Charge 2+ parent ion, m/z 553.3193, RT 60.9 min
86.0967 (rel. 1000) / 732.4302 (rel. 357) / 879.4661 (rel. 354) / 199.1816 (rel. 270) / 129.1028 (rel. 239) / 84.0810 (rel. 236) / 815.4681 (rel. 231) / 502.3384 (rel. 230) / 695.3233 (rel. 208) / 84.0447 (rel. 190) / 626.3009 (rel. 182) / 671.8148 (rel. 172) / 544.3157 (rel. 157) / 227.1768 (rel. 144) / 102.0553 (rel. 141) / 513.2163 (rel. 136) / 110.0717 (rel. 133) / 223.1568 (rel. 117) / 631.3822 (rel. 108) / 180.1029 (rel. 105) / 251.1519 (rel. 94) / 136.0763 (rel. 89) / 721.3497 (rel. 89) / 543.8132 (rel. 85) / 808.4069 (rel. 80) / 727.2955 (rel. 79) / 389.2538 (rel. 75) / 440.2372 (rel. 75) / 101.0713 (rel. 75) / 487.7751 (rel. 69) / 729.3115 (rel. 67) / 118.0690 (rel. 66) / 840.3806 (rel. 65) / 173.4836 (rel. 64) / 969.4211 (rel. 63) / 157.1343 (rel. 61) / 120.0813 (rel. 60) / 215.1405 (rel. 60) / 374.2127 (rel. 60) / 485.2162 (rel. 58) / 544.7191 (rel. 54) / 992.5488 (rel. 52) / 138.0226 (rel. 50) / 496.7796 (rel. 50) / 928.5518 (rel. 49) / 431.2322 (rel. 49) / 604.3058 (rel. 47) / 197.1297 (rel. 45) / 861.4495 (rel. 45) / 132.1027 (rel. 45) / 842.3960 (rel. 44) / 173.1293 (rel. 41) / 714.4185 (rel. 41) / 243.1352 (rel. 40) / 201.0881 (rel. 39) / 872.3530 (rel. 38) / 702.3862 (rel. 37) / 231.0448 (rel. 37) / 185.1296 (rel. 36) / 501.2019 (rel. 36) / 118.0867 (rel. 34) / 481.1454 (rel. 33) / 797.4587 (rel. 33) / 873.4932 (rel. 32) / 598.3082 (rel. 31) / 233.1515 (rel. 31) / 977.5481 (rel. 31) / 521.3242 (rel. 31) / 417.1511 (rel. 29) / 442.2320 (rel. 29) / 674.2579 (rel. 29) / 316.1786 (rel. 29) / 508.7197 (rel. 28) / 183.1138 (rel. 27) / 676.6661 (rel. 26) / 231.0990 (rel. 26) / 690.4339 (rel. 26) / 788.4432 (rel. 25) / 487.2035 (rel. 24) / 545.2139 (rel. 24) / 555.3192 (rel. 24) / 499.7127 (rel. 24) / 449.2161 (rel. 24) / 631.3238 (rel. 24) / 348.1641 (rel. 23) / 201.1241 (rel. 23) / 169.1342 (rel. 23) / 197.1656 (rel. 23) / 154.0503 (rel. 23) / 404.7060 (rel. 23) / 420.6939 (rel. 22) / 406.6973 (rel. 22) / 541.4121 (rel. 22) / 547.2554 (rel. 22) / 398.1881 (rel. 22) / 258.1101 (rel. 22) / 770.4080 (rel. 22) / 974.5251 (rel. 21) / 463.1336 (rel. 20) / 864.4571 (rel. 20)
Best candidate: ILM[Oxidation]TELRTL - 99%
Bonds covered: 8 of 8
Observed mass: 1104.624 Da
Annotated peaks: y1 = 132.1027, y2 = 233.1515, y3 = 389.2538, y4 = 502.3384, y5 = 631.3822, y6 = 732.4302, y7 = 879.4661, y7²⁺ = 440.2372, y8 = 992.5488, y8²⁺ = 496.7796, b2 = 227.1768, b3 = 374.2127, b5 = 604.3058, b7 = 873.4932, b8²⁺ = 487.7751, y2-H2O = 215.1405, y6-H2O = 714.4185, y7-CH4SO = 815.4681, y7-H2O = 861.4495, y7-H2O²⁺ = 431.2322, y8-CH4SO = 928.5518, a2 = 199.1816, prec-CH4SO²⁺ = 521.3242, prec-H2O²⁺ = 544.3157, internal TE = 231.0990, internal EL = 243.1352, imm E-H2O = 84.0447, imm L/I = 86.0967, imm E = 102.0553

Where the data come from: The origin of the sample is Homo sapiens. Sample conditions: run type: fraction series; strain: SK-N-MC expressing HLA-A*02:01; material: cells; health: Ewing sarcoma; treatment: interferon gamma; dose: 100 IU/mL; time: 24 h; extract: HLA class I peptides (bb7.2 immunoprecipitation); fraction: 7. Sample preparation did not include digestion with a protease. Instrument: Orbitrap Fusion; fragmentation: HCD.